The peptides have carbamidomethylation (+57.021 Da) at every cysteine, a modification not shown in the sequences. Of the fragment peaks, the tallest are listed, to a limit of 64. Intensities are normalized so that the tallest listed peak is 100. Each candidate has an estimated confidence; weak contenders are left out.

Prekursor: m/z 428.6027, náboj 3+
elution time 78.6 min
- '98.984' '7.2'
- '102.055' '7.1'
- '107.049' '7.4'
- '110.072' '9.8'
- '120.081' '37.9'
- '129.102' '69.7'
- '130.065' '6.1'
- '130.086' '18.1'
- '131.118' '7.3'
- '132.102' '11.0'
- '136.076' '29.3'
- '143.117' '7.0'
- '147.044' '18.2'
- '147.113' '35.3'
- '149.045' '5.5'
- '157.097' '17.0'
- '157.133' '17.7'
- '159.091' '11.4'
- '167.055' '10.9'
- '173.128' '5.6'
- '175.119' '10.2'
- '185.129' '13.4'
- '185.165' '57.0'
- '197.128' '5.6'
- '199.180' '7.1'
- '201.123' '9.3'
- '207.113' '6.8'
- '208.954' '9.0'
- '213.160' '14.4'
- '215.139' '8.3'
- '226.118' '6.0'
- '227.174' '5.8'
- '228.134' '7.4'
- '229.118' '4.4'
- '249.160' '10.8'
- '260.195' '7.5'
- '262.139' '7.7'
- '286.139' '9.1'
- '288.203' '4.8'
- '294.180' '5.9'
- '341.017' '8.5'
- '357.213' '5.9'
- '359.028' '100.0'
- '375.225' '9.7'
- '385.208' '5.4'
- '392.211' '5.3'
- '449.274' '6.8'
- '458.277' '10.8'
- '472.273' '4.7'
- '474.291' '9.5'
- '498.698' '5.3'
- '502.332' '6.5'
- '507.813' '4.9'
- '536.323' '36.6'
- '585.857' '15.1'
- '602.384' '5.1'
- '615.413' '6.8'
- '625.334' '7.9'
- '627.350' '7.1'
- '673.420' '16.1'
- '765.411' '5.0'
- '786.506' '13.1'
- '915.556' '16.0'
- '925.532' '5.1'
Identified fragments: y1 147.11; y4 474.29; y5 602.38; y6 673.42; y7 786.51; y8 915.56; y8++ 458.28; y9++ 507.81; y10++ 536.32; y11++ 585.86; b2 213.16; b9 925.53; y1-H2O 129.10; y1-NH3 130.09; y8-H2O++ 449.27; a2 185.17; internal GVE 286.14; internal KDI 357.21; internal VGVE 385.21; E immonium 102.06
Peptide: IVGVELAKDIVK
Posterior probability: 0.99
Chemical formula: C59H106N14O17; Calculated mass: 1282.7860 Da; Share of listed intensity explained: 42%; Backbone bonds with an ion: 10 of 11; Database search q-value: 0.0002; Observed mass: 1282.786 Da

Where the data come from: Digested with trypsin.